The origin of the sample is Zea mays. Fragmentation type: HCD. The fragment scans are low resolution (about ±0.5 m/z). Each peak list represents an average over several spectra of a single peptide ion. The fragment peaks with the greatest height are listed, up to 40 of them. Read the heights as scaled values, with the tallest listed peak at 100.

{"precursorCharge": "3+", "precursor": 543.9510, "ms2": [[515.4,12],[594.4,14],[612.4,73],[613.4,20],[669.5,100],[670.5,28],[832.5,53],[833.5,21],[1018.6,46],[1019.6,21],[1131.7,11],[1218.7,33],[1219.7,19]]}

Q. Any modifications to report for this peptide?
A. No modification to report.

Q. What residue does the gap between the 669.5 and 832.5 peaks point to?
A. Taking the difference yields 163.0, in agreement with tyrosine (Y), residue mass 163.1.

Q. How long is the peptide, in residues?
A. Peptide length = 14 residues.

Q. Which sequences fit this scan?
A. SVPQSIWYGPDRPK
Probability: 0.99

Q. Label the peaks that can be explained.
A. {"y4": 515.4, "b6-18 or y5-18": 594.4, "y5 or b6": 612.4, "y6": 669.5, "y6 iso1": 670.5, "y7": 832.5, "y7 iso1": 833.5, "y8 or b9": 1018.6, "y9": 1131.7, "y10": 1218.7, "y10 iso1": 1219.7}

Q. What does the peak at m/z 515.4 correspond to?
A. m/z: 515.4 | Ion: y4 | Description: the last 4 residues (DRPK), charge 1+

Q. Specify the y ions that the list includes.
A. y4, y6, y7, y9 and y10.